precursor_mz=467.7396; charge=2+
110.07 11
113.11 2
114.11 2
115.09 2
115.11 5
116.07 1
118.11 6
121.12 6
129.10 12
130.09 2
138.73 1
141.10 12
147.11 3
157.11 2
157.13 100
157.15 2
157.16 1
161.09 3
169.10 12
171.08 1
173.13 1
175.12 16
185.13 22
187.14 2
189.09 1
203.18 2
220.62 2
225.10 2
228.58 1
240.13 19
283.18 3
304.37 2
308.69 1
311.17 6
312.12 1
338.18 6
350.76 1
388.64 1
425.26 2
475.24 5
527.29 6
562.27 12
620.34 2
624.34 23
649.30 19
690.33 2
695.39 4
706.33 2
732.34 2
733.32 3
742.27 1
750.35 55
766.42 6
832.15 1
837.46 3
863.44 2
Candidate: AITSSHYR - confident
Theoretical neutral mass: 933.4668 Da | Share of listed intensity explained: 61% | Backbone bonds with an ion: 7 of 7 | Protein: Uncharacterized protein (PCOR1329_LOCUS603, A0ABN9PCI0) | Location: 6-13 | Neutral mass: 933.465 Da | Residues the ladder does not order: none
Interpreted peaks:
110.07 11 imm H
113.11 2 unassigned
114.11 2 unassigned
115.09 2 unassigned
115.11 5 unassigned
116.07 1 unassigned
118.11 6 unassigned
121.12 6 unassigned
129.10 12 unassigned
130.09 2 unassigned
138.73 1 unassigned
141.10 12 unassigned
147.11 3 unassigned
157.11 2 unassigned
157.13 100 a2
157.15 2 unassigned
157.16 1 unassigned
161.09 3 TS-CO internal
169.10 12 unassigned
171.08 1 TS-H2O internal
173.13 1 unassigned
175.12 16 y1
185.13 22 b2
187.14 2 unassigned
189.09 1 TS internal
203.18 2 unassigned
220.62 2 unassigned
225.10 2 SH internal
228.58 1 unassigned
240.13 19 unassigned
283.18 3 unassigned
304.37 2 unassigned
308.69 1 unassigned
311.17 6 unassigned
312.12 1 unassigned
338.18 6 y2
350.76 1 unassigned
388.64 1 unassigned
425.26 2 unassigned
475.24 5 y3
527.29 6 unassigned
562.27 12 y4
620.34 2 unassigned
624.34 23 unassigned
649.30 19 y5
690.33 2 unassigned
695.39 4 unassigned
706.33 2 unassigned
732.34 2 y6-H2O
733.32 3 y6-NH3
742.27 1 unassigned
750.35 55 y6
766.42 6 unassigned
832.15 1 unassigned
837.46 3 unassigned
863.44 2 y7

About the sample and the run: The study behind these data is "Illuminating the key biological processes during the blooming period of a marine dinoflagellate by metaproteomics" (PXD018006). Source organism: Prorocentrum donghaiense. Experimental condition: material: cells (field phytoplankton); setting: coastal sea, dinoflagellate bloom area; extract: tryptic peptides, high-pH reversed-phase fraction. The protease used was trypsin. Data were collected with HCD fragmentation on Q Exactive HF.